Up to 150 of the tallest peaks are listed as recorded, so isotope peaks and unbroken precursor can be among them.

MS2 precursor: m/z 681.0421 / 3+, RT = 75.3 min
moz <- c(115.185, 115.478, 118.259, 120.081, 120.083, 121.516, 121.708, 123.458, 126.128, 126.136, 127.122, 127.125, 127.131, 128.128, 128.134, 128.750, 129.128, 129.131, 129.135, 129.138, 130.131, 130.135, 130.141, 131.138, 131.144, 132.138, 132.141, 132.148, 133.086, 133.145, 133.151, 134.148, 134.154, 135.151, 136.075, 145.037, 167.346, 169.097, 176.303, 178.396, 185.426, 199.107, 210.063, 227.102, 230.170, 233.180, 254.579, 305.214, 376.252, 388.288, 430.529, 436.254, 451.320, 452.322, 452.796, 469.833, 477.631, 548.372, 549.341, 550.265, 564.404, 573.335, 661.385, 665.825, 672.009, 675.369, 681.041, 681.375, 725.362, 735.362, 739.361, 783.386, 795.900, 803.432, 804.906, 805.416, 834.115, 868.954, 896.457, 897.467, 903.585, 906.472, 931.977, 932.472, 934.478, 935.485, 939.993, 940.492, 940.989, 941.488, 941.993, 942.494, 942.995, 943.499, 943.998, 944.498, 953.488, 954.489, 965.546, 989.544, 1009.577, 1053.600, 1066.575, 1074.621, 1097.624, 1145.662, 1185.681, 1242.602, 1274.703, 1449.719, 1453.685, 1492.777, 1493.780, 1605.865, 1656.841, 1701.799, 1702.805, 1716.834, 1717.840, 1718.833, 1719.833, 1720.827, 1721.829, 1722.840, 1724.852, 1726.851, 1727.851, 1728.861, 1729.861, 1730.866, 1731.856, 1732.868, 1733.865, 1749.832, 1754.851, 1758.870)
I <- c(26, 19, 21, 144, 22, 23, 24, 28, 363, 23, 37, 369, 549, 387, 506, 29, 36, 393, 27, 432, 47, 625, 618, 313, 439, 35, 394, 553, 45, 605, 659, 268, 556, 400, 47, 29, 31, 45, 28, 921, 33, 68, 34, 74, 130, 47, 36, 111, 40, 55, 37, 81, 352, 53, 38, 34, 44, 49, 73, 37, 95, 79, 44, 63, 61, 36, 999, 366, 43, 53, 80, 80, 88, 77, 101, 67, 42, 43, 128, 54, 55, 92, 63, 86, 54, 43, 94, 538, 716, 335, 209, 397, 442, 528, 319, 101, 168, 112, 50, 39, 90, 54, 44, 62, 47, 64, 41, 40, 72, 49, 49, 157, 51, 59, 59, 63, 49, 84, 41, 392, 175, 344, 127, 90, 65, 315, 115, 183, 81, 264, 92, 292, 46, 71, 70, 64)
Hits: unknown

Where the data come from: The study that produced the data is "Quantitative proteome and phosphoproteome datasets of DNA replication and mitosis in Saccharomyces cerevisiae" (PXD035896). The origin of the sample is Saccharomyces cerevisiae. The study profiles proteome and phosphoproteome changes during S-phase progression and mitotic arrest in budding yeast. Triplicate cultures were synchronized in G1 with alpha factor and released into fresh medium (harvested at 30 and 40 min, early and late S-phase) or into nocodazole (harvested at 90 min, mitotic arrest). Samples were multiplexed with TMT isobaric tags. The proteins had been digested by trypsin. Ions fragmented via HCD.